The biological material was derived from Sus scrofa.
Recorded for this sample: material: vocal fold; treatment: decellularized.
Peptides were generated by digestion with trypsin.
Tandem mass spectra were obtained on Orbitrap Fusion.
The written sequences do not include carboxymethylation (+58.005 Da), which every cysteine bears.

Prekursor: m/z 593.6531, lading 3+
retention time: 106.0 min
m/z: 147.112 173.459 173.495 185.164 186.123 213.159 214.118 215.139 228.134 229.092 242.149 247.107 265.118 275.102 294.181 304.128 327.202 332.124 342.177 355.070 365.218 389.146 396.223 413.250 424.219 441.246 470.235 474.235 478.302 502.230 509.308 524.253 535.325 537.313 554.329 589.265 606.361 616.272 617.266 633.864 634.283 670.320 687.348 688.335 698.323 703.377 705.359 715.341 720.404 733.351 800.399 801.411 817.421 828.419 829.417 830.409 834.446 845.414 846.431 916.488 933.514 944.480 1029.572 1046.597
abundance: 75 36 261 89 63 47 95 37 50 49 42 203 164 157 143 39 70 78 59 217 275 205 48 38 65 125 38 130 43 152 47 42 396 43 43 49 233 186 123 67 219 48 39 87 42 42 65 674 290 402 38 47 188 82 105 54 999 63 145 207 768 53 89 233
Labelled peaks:
147.112 → y1
294.181 → y2
365.218 → y3
478.302 → y4
535.325 → y5
606.361 → y6
720.404 → y7
834.446 → y8
933.514 → y9
1046.597 → y10
634.283 → b6
733.351 → b7
846.431 → b8
703.377 → y7-NH3
817.421 → y8-NH3
916.488 → y9-NH3
1029.572 → y10-NH3
275.102 → b2-H2O
332.124 → b3-H2O
389.146 → b4-H2O
502.230 → b5-H2O
616.272 → b6-H2O
715.341 → b7-H2O
828.419 → b8-H2O
265.118 → a2
705.359 → a7
185.164 → internal-VL-CO
186.123 → internal-NV-CO
213.159 → internal-VL
214.118 → internal-NV
228.134 → internal-LN
229.092 → internal-NN
242.149 → internal-AGI
327.202 → internal-LNV
342.177 → internal-GGLN
441.246 → internal-LVNN
Candidate peptides:
1. EYGGLNVLVNNAGIAFK (confidence 99%)
PTMs: none; Chemical formula: C81H127N21O24; Explained intensity: 77%; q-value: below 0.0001; Measured neutral mass: 1777.937 Da; Order taken from the database: E1-N6